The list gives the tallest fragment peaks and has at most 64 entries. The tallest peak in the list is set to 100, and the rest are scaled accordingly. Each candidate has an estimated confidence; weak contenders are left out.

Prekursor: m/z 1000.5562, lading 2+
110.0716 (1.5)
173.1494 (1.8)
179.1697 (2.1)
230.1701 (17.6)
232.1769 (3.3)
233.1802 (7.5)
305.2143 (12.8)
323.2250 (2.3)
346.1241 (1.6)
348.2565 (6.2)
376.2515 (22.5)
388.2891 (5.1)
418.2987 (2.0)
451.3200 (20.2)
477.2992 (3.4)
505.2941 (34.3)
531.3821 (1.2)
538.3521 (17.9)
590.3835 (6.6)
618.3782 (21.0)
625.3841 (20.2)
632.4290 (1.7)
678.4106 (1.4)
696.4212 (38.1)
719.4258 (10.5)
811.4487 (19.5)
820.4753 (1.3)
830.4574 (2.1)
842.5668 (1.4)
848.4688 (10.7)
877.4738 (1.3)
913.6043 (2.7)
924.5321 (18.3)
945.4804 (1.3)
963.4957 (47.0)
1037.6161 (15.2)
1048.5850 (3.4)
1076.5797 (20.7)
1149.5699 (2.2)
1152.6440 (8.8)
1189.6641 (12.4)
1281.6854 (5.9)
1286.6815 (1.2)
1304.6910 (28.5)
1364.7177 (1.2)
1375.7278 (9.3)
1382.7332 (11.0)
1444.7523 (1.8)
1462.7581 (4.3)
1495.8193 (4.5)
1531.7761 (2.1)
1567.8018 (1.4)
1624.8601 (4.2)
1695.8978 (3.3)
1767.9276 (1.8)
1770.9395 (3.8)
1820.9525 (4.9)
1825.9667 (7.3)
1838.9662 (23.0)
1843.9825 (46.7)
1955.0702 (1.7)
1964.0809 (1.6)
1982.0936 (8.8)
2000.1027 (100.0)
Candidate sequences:
1) (+304.21)-AEITEDILDASSK(+304.21) (high)
Mods: a TMTpro tag on the N-terminus and a TMTpro tag on K13 | Monoisotopic mass: 1999.0970 Da | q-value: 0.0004 | Taxon: Python bivittatus | Measured neutral mass: 1999.098 Da
Fragment assignments:
- y1, 451.3200
- y2, 538.3521
- y3, 625.3841
- y4, 696.4212
- y5, 811.4487
- y6, 924.5321
- y7, 1037.6161
- y8, 1152.6440
- y9, 1281.6854
- y10, 1382.7332
- y11, 1495.8193
- y12, 1624.8601
- b1, 376.2515
- b2, 505.2941
- b3, 618.3782
- b4, 719.4258
- b5, 848.4688
- b6, 963.4957
- b7, 1076.5797
- b8, 1189.6641
- b9, 1304.6910
- b10, 1375.7278
- b11, 1462.7581
- y4-H2O, 678.4106
- y10-H2O, 1364.7177
- b5-H2O, 830.4574
- b6-H2O, 945.4804
- b9-H2O, 1286.6815
- b11-H2O, 1444.7523
- b12-H2O, 1531.7761
- a1, 348.2565
- a2, 477.2992
- a3, 590.3835
- a5, 820.4753
- a7, 1048.5850
- parent, 2000.1027
- int(TED), 346.1241
- cleaved tag, 305.2143

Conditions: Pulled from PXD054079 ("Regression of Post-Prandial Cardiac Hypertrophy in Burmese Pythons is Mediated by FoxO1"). Organism of origin: Python bivittatus. The study asks how post-prandial cardiac hypertrophy in Burmese pythons regresses during fasting after a meal. Python ventricular tissue from several feeding timepoints (2 pythons per timepoint, 2 preparations per ventricle) was profiled by TMT-based proteomics alongside transcriptomics, and FoxO1 function was tested in cultured cardiomyocytes treated with post-fed python plasma. The digest was prepared with trypsin. The instrument used was Q Exactive HF-X. The software merged each recognised isotope cluster into one peak at charge 1.